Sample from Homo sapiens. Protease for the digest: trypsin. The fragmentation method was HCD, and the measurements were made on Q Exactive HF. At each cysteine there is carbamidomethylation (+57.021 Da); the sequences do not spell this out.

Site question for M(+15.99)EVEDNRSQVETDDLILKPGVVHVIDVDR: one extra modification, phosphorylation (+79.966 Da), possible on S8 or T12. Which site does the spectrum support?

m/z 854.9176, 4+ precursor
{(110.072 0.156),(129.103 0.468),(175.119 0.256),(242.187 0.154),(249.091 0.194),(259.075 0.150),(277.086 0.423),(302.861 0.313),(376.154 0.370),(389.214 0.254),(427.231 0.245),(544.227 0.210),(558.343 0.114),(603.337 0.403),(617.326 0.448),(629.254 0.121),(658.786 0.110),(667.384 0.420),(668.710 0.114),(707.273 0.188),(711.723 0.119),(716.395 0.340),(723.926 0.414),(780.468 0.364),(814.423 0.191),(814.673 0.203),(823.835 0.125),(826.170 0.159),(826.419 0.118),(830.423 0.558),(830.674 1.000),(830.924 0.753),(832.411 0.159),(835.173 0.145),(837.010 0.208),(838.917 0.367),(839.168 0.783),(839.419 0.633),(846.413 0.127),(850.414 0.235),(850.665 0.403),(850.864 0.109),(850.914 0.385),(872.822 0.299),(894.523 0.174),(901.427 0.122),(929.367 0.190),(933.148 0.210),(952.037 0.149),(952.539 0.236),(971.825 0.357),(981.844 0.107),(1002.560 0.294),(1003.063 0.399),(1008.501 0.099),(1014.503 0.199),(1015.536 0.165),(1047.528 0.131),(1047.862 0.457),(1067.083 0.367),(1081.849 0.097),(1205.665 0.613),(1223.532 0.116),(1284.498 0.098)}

What is seen for b11++ at 707.273, y18++ at 1002.560 and y19++ at 1067.083 fits S8 and does not fit T12. M(+15.99)EVEDNRS(+79.97)QVETDDLILKPGVVHVIDVDR, with S8 as the site.

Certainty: 0.99
Annotation: 175.12 = y1 | 389.21 = y3 | 617.33 = y5 | 716.40 = y6 | 427.23 = y7++ | 1205.67 = y11 | 603.34 = y11++ | 667.38 = y12++ | 723.93 = y13++ | 780.47 = y14++ | 837.01 = y15++ | 558.34 = y15+++ | 894.52 = y16++ | 952.04 = y17++ | 1002.56 = y18++ | 668.71 = y18+++ | 1067.08 = y19++ | 711.72 = y19+++ | 933.15 = y24+++ | 1014.50 = y26+++ | 1047.53 = y27+++ | 277.09 = b2 | 376.15 = b3 | 1284.50 = b10 | 707.27 = b11++ | 872.82 = b14++ | 929.37 = b15++ | 259.08 = b2-H2O | 544.23 = b9-H3PO4++ | 823.84 = b14-H3PO4++ | 249.09 = a2 | 830.42 = prec-H3PO4++++ | 838.92 = prec-CH4SO++++ | 850.41 = prec-H2O++++ | 850.67 = prec-NH3++++ | 242.19 = int. LK | 110.07 = immonium H | 830.67 = prec-H3PO4++++ isotope | 830.92 = prec-H3PO4++++ 2nd isotope | 839.17 = prec-CH4SO++++ isotope | 839.42 = prec-CH4SO++++ 2nd isotope | 850.91 = prec-NH3++++ isotope | 952.54 = y17++ isotope | 1003.06 = y18++ isotope | 1047.86 = y27+++ isotope